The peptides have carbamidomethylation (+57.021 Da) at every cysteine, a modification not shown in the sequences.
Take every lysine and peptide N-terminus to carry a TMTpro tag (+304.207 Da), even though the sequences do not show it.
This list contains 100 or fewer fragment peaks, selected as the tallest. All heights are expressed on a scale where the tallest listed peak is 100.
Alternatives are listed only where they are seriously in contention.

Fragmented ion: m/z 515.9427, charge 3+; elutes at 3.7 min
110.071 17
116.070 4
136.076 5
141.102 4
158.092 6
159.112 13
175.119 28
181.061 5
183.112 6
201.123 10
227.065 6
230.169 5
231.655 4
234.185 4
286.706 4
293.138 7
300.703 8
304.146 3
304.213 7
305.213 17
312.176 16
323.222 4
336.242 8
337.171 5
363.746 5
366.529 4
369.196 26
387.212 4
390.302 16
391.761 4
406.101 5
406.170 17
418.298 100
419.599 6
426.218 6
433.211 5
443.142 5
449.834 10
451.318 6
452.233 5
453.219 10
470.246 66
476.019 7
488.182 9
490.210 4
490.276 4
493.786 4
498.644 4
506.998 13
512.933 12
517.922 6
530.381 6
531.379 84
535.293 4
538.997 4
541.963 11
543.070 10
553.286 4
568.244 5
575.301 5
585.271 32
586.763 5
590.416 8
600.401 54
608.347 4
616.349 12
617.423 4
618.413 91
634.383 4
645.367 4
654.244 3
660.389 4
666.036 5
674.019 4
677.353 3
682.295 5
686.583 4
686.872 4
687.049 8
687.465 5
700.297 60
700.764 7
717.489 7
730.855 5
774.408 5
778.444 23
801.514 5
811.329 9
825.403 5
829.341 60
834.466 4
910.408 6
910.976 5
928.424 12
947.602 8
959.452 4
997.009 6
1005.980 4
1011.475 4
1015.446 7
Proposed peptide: ILSVEDDTGHR, 99%
PTMs: only the fixed ones; Formula: C59[13C]7H109N17[15N]2O23; Calculated monoisotopic mass: 1544.8119 Da; Precursor mass error: -3.7 ppm; Matched intensity: 66%; Cleavages seen: 10 of 10; Species: Homo sapiens; Measured neutral mass: 1544.806 Da; Termini: one end was not made by the enzyme; Residues the ladder does not order: none
Marked peaks:
  110.071 immonium H
  158.092 y1-NH3+
  175.119 y1+
  183.112 int(LS-H2O)
  201.123 int(LS)
  293.138 y5++
  305.213 intact tag
  312.176 y2+
  369.196 y3+
  390.302 a1+
  406.170 y7-H2O++
  418.298 b1+
  452.233 y4-H2O+
  453.219 y4-NH3+
  470.246 y4+
  531.379 b2+
  568.244 y5-NH3+
  585.271 y5+
  590.416 a3+
  600.401 b3-H2O+
  618.413 b3+
  677.353 b10-H2O++
  682.295 y6-H2O+
  700.297 y6+
  717.489 b4+
  811.329 y7-H2O+
  829.341 y7+
  910.408 y8-H2O+
  928.424 y8+
  1015.446 y9+

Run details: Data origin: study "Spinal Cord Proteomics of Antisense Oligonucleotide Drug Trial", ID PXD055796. The sample was obtained from Homo sapiens. The digesting enzyme was trypsin. MS instrument: Orbitrap Astral | fragmentation: HCD.